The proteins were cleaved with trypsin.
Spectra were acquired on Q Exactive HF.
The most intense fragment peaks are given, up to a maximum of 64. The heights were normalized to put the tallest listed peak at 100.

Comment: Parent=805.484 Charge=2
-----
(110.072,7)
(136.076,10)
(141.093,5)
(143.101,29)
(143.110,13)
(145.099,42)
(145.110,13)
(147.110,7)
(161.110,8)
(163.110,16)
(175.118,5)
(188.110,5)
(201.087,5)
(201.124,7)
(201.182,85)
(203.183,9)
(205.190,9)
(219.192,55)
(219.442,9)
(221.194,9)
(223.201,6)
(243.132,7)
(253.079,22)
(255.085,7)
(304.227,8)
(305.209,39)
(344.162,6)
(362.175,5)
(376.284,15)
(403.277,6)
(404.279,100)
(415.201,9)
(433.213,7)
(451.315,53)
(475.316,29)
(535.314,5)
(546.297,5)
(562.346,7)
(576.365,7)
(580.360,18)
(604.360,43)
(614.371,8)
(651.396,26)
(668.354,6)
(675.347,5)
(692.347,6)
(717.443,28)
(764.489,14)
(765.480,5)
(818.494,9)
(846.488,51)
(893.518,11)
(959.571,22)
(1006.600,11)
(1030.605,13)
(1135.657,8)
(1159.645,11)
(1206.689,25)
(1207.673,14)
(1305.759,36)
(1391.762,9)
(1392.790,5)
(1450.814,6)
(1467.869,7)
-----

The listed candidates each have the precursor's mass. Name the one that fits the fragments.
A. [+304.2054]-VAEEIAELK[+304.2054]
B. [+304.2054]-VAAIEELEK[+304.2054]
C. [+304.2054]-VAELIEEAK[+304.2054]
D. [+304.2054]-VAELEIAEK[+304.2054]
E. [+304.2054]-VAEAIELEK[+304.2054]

The answer is D. b and y ion matches: 10 for A, 8 for B, 12 for C, 16 for D and 10 for E.

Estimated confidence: very strong
Peak assignments: 201.087 internal-AE, 243.132 internal-EL, 305.209 tag ion, 376.284 a1, 404.279 b1, 451.315 y1, 475.316 b2, 562.346 y2-H2O, 576.365 a3, 580.360 y2, 604.360 b3, 651.396 y3, 717.443 b4, 764.489 y4, 818.494 a5, 846.488 b5, 893.518 y5, 959.571 b6, 1006.600 y6, 1030.605 b7, 1135.657 y7, 1159.645 b8, 1206.689 y8